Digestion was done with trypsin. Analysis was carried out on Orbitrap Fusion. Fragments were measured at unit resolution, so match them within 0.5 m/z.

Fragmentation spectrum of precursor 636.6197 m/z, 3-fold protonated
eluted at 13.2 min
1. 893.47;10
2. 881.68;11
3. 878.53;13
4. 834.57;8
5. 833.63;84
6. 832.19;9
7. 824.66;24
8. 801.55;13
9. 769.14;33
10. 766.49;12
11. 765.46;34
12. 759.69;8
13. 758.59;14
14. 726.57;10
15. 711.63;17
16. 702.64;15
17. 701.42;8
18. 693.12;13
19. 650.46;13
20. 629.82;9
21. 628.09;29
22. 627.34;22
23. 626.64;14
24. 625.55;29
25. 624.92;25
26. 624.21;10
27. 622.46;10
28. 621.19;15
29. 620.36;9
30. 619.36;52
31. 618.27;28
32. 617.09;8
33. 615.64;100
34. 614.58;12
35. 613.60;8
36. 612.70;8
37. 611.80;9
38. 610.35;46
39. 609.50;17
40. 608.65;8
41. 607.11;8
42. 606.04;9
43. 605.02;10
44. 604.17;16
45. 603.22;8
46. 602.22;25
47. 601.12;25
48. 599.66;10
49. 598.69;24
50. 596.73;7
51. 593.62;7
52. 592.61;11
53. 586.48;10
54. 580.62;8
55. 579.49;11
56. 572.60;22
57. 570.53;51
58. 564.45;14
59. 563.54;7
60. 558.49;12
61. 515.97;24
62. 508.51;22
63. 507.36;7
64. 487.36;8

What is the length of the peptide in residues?
It contains 16 residues.

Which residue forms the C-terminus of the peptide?
Lysine, K.

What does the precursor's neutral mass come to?
It is 1906.837 Da, since (m/z − 1.00728) × 3 gives that value.

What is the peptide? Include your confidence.
NKEDQYDHLDAADM[+15.9949]VK (99%)

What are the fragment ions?
615.64 [b5], 833.63 [y14^2+], 765.46 [y7], 769.14 [y13^2+], 515.97 [b8^2+], 572.60 [b9^2+], 508.51 [y4 or y9^2+], 711.63 [y12^2+], 758.59 [b13^2+], 878.53 [y8], 650.46 [y6], 766.49 [y7 M+1], 579.49 [y5], 881.68 [b15^2+], 893.47 [b7], 832.19 [b14^2+], 487.36 [b4], 563.54 [b9-H2O^2+]

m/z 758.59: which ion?
The ion b13^2+ gives the peak at m/z 758.59; it corresponds to the first 13 residues (NKEDQYDHLDAAD), charge 2+.

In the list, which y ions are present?
y5, y6, y7, y8, y12, y13 and y14.

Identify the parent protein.
Heat shock 70 kDa protein 4 (HSPA4, F6YZJ4), residues 718 to 733.

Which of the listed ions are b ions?
b4, b5, b7, b8, b9, b13, b14 and b15.